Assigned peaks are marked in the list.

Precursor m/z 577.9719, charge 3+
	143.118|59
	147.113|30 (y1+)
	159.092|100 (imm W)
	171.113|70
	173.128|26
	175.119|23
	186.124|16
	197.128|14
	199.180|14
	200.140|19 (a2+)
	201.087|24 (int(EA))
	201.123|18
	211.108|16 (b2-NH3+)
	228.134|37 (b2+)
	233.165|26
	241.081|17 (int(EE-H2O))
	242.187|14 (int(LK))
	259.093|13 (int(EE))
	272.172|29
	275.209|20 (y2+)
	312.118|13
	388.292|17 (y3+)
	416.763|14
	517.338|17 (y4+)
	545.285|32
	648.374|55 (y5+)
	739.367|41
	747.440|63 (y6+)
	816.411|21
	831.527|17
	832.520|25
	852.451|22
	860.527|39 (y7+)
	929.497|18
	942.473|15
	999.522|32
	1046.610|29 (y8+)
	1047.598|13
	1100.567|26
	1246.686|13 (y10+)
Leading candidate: VQEEAEWLVMELKK (confidence 0.99)
Elemental formula: C78H126N18O24S | Error: +1.5 ppm | Intensity explained: 47% | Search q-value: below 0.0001 | Organism: Rattus norvegicus | Residues whose order the peaks leave open: V1-Q2, A5-E6

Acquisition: The sample was sourced from Rattus norvegicus. Sample conditions: strain: Sprague-Dawley; material: liver; treatment: disulfiram; dose: 100 mg/kg body weight; medium: standard diet; time: 12 weeks. Enzyme: trypsin. Mass spectrometer Q Exactive, fragmentation HCD.